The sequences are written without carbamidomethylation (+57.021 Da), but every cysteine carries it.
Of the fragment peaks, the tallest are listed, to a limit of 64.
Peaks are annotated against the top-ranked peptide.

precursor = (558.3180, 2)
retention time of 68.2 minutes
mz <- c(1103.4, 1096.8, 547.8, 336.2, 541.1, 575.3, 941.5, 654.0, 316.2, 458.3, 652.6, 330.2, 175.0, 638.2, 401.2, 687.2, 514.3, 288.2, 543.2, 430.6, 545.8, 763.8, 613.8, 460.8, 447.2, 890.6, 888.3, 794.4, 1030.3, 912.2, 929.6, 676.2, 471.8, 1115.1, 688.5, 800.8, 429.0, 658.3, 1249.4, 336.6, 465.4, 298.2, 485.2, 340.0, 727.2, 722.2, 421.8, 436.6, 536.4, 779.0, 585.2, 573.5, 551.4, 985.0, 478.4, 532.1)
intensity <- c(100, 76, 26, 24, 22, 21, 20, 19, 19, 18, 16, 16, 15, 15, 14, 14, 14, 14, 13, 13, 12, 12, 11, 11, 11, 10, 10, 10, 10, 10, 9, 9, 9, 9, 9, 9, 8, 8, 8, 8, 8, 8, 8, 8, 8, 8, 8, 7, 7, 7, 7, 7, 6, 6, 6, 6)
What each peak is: y1 +R at 175.0, y2 +I at 288.2, y4 +GI at 458.3, y8 at 929.6, y8^2 at 465.4, b3 +VSE at 316.2, b5 +LN at 543.2, b6 +D at 658.3, b9 +GII at 941.5, b3-H2O at 298.2, y3 or a4 at 401.2
Best candidate: VSELNDGIIR, 0.99
Modifications: none | Elemental formula: C47H82N14O17 | Calculated mass: 1114.5982 Da | Precursor error: +20.8 ppm | Cleavages seen: 6 of 9 | Organism: Desulfonema magnum | Order taken from the database: V1-S2, L4-N5, G7-I8

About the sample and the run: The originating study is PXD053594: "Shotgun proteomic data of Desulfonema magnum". The analysed material came from Desulfonema magnum str. Montpellier. Experimental condition: material: cells; medium: 4-hydroxybenzoate; extract: whole-cell lysate, in-solution tryptic digest (shotgun). The protein sample was treated with trypsin for digestion. Acquisition was done on Bruker Daltonics amaZon series. Low-resolution MS/MS; allow 0.5 m/z on fragment masses.